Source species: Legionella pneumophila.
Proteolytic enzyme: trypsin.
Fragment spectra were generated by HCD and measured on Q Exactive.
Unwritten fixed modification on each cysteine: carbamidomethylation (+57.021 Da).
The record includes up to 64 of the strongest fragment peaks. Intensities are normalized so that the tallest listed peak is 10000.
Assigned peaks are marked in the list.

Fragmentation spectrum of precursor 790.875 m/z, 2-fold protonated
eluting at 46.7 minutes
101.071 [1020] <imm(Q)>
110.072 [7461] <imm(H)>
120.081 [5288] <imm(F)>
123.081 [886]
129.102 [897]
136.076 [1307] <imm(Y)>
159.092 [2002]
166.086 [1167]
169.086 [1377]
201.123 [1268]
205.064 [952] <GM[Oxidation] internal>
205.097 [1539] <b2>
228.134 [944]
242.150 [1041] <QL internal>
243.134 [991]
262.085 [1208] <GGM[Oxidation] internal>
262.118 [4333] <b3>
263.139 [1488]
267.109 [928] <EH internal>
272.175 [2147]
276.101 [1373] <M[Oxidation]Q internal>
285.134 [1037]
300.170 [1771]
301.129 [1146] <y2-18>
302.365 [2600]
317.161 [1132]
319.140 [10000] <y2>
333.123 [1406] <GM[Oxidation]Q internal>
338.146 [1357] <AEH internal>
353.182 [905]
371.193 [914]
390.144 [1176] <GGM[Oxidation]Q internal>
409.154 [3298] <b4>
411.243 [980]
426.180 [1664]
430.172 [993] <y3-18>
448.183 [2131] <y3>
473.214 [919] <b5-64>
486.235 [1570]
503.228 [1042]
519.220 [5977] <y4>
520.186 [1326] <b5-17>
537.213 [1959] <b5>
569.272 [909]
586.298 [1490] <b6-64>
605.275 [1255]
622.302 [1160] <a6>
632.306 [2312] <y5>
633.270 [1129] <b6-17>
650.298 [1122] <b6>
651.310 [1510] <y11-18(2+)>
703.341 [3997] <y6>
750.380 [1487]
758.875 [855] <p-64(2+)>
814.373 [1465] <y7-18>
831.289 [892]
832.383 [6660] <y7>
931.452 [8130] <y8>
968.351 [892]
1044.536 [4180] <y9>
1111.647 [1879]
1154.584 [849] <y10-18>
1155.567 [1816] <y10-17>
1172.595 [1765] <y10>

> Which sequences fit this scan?
#1 FGGM[Oxidation]QLVEAIAEHY - high

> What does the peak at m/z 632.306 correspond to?
Peak m/z 632.306 -> y5: the last 5 residues (IAEHY), charge 1+.